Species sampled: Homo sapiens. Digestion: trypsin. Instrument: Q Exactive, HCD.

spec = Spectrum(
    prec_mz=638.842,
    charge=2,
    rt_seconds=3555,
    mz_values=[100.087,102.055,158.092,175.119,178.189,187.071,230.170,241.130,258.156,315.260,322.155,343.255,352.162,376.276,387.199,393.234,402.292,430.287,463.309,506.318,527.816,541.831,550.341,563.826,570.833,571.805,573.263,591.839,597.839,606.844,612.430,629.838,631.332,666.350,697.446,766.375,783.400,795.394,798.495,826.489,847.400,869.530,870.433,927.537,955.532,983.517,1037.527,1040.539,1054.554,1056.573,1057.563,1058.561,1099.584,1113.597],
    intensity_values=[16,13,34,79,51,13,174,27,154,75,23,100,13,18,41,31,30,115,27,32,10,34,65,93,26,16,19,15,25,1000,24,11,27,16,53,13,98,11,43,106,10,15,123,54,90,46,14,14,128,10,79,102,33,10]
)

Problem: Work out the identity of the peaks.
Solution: 175.12 is y1 | 322.16 is y2 | 847.40 is y7 | 343.26 is b1 | 430.29 is b2 | 697.45 is b5 | 826.49 is b6 | 955.53 is b7 | 158.09 is y1-NH3 | 258.16 is y2-CH4SO | 387.20 is y3-CH4SO | 573.26 is y5-CH4SO | 783.40 is y7-CH4SO | 870.43 is y8-CH4SO | 315.26 is a1 | 402.29 is a2 | 798.50 is a6 | 927.54 is a7 | 606.84 is parent-CH4SO++ | 629.84 is parent-H2O++ | 102.06 is immonium E | 230.17 is intact tag

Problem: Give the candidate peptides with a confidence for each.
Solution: (tmt)-LSPLGEEM(ox)R [99%]

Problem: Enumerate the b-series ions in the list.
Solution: b1, b2, b5, b6 and b7.

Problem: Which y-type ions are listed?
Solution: y1, y2 and y7.

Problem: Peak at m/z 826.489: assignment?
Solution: m/z 826.489: b6, the first 6 residues (LSPLGE), charge 1+.

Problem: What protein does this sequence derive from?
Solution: Apolipoprotein A-I (APOA1, P02647), residues 165 to 173.